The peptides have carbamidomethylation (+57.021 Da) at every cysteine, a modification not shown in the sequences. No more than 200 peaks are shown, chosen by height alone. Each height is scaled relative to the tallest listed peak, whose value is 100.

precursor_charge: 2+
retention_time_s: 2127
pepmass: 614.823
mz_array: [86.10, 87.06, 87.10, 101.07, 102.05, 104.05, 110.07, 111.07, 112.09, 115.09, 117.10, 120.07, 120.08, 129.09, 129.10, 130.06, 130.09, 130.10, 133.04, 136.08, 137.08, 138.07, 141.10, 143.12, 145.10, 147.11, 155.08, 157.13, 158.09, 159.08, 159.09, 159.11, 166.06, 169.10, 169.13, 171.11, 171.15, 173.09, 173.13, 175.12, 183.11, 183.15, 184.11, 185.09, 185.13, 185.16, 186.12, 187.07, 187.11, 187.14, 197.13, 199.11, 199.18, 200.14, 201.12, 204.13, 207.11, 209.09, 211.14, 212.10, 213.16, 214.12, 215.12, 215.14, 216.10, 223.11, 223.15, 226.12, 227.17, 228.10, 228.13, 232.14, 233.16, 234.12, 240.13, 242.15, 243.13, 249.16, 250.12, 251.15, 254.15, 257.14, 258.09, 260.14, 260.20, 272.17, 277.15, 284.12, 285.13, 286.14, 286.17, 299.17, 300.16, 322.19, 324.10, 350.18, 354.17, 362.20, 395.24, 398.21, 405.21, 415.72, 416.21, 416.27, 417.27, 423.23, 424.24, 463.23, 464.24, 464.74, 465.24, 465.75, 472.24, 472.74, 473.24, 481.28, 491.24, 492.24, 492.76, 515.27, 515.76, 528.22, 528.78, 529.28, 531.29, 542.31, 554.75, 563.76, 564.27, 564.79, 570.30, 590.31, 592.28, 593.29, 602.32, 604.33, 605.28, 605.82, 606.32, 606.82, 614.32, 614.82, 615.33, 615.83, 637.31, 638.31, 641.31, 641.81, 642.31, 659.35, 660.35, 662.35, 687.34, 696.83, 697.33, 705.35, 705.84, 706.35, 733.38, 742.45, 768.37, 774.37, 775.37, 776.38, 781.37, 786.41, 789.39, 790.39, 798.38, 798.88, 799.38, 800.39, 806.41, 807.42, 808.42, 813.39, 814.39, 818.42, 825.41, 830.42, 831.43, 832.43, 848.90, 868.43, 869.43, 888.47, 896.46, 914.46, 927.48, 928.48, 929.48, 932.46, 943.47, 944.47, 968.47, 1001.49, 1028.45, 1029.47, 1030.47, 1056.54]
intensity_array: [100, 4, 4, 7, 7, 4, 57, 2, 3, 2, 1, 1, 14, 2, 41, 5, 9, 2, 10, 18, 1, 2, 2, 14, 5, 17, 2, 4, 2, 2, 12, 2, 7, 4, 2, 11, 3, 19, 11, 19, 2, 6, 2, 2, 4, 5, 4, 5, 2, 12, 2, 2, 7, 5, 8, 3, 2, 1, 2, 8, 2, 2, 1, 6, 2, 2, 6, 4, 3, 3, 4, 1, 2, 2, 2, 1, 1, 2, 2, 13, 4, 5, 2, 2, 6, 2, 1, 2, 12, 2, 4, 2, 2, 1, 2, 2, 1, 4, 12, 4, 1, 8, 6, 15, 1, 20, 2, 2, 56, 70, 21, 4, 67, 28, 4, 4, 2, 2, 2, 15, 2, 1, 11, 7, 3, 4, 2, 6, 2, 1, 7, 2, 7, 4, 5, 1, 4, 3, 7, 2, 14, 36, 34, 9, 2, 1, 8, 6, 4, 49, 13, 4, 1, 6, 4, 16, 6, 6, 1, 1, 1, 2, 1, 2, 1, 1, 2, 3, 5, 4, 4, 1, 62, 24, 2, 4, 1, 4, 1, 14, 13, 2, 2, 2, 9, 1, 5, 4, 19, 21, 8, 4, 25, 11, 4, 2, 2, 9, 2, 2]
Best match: TAIHFGADALGR (confidence 0.99)
Modifications: none
Chemical formula: C54H85N17O16
Matched intensity: 49%
Neutral mass: 1227.631 Da
Labelled peaks:
86.10	immonium L/I
87.10	immonium L/I iso1
110.07	immonium H
111.07	immonium H iso1
112.09	immonium R-17
120.08	immonium F
143.12	internal LG-28
145.10	a2
155.08	b2-18
157.13	internal AI-28
158.09	y1-17
159.08	internal AD-28
171.11	internal LG
173.09	b2
175.12	y1
185.13	internal AI
187.07	internal AD
215.12	y2-17
223.15	internal IH-28
232.14	y2
242.15	internal ALG
251.15	internal IH
257.14	internal HF-28
285.13	internal HF
286.14	internal HF iso1
286.17	b3
300.16	internal DAL
322.19	internal AIH
395.24	a4
423.23	b4
424.24	b4 iso1
463.23	y9-18^2
472.24	y9^2
472.74	y9^2 iso1
473.24	y9^2 iso2
528.78	y10^2
531.29	y5
542.31	a5
570.30	b5
602.32	y6
605.82	prec-18^2
606.32	prec-17^2
606.82	prec-17^2 iso1
614.82	prec^2
615.33	prec^2 iso1
615.83	prec^2 iso2
659.35	y7
660.35	y7 iso1
789.39	y8-17
806.41	y8
807.42	y8 iso1
808.42	y8 iso2
813.39	b8
814.39	b8 iso1
943.47	y9
944.47	y9 iso1

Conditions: Digestion protease: trypsin.